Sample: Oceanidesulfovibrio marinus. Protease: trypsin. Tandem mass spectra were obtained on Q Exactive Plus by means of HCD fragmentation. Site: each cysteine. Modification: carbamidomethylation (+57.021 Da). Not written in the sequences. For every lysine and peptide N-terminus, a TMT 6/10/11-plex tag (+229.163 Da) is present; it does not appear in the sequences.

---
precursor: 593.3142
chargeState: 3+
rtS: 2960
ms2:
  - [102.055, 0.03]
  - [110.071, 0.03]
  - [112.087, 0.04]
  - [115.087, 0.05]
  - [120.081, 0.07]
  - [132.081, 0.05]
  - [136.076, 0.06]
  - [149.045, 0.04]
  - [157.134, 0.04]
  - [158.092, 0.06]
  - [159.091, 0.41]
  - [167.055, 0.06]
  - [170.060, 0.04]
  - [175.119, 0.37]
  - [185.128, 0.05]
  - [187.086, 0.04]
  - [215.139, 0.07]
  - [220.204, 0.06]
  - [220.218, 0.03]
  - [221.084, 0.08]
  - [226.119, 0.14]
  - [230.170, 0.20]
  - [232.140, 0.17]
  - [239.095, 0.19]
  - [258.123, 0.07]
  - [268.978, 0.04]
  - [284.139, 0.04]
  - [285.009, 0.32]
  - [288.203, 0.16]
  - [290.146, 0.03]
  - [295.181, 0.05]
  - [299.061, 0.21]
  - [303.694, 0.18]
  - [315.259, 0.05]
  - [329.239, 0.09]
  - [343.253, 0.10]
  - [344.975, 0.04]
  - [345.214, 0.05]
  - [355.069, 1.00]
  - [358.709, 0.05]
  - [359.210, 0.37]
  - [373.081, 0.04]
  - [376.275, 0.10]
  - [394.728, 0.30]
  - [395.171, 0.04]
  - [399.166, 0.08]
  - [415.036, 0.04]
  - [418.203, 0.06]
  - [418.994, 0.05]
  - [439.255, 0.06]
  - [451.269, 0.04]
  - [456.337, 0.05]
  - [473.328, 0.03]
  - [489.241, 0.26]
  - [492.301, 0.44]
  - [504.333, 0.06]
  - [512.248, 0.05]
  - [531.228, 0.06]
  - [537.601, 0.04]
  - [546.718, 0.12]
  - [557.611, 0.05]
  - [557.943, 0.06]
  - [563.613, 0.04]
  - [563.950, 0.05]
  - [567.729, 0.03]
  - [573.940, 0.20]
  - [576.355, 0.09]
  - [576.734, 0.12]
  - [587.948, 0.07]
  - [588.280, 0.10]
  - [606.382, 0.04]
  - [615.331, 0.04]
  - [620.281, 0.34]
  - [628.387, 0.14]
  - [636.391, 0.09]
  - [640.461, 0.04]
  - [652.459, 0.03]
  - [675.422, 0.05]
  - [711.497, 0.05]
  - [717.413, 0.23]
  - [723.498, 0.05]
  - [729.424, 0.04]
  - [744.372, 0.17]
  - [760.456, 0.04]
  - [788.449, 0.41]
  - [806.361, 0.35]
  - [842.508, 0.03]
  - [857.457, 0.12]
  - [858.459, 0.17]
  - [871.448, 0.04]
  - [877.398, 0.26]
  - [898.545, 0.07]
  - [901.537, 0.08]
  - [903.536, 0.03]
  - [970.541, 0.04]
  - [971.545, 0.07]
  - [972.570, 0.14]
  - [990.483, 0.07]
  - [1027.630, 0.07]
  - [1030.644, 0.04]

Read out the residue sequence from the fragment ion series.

Converting the precursor at m/z 593.3142 (3+) to neutral mass gives 1776.921 Da.

From the C-terminus, the y series, with water plus one proton (19.018) as its origin:
y1 175.119: +156.101 = R
y2 290.146: +115.027 = D
y3 418.203: +128.057 = Q
y4 489.241: +71.038 = A
y5 620.281: +131.040 = M
y6 806.361: +186.080 = W
y7 877.398: +71.037 = A
y8 990.483: +113.085 = L/I
Difference between MH+ and the last y ion: 787.45 = a stretch of undetermined residues

b ladder, read from the N-terminal end, beginning with a proton (1.007):
b1 329.239: +328.232 = V with the terminal +229.16
b2 492.301: +163.062 = Y
b4 717.413: +225.112 = maybe P + Q; order not shown
b5 788.449: +71.036 = A
b6 901.537: +113.088 = L/I
b7 972.570: +71.033 = A

Result: VY<gap 225.112>ALAWMAQDR, incomplete where a mass is shown. Read L as L or I.

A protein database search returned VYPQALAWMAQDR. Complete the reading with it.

Gap 225.112 -> PQ (225.111)
Calculated mass 1776.918 Da; observed 1776.921 Da.

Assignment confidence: almost certain
Annotated peaks: imm. R-NH3 at 112.087; imm. Y at 136.076; y1-NH3 at 158.092; imm. W at 159.091; y1 at 175.119; cleaved tag at 230.170; y2 at 290.146; b1 at 329.239; y6-NH3++ at 395.171; y3 at 418.203; y4 at 489.241; b2 at 492.301; y5 at 620.281; b4 at 717.413; a5 at 760.456; b5 at 788.449; y6 at 806.361; y7 at 877.398; b6 at 901.537; b7 at 972.570; y8 at 990.483
Probably mixed in: LIALALEGR, 2+, precursor 592.88. Ions: y2 at 232.140; b2 at 456.337; b4 at 640.461; b5 at 711.497; y7 at 729.424; y8 at 842.508